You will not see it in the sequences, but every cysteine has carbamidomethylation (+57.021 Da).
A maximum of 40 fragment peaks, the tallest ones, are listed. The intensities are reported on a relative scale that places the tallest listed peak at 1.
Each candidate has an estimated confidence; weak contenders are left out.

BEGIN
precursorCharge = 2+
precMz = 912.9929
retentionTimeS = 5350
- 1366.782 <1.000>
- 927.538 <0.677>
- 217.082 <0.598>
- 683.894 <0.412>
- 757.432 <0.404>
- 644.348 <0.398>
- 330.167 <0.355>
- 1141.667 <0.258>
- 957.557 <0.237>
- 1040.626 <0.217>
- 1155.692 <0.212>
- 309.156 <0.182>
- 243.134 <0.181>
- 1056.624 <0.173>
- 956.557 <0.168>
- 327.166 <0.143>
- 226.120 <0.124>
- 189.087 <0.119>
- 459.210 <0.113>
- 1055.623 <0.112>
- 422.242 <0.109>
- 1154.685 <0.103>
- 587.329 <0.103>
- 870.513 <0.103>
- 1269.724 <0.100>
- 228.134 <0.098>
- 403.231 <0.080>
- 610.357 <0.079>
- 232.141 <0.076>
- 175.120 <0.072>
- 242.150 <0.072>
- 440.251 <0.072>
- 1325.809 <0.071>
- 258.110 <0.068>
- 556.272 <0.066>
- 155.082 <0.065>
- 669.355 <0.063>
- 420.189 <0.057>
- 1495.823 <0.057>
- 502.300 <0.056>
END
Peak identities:
- 155.082: internal PG
- 175.120: y_1
- 189.087: a_2
- 217.082: b_2
- 226.120: internal PGA
- 228.134: internal LGG
- 232.141: y_2
- 242.150: internal QL
- 243.134: internal EL
- 327.166: internal PGAT
- 330.167: b_3
- 440.251: internal PGATI
- 459.210: b_4
- 587.329: y_6
- 644.348: y_7
- 683.894: y_15(2+)
- 757.432: y_8
- 870.513: y_9
- 927.538: y_10
- 1040.626: y_11
- 1141.667: y_12
- 1269.724: y_14
- 1366.782: y_15
- 1495.823: y_16
Best hit: SELEPGATIGILGGGQLGR - confident, 99%
Monoisotopic mass: 1823.9741 Da
Explained intensity: 76%
Cleavages seen: 13 of 18
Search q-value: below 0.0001
Residues whose order the peaks leave open: S1-E2, G6-A7, G14-L17

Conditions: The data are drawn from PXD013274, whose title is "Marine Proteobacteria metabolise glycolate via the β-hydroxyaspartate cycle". Source organism: Paracoccus denitrificans PD1222. Sample conditions: strain: PD1222; material: cells; time: mid-exponential phase; extract: SDS lysate, tryptic peptides (SP3). The peptides result from digestion with trypsin. Measured on Q Exactive.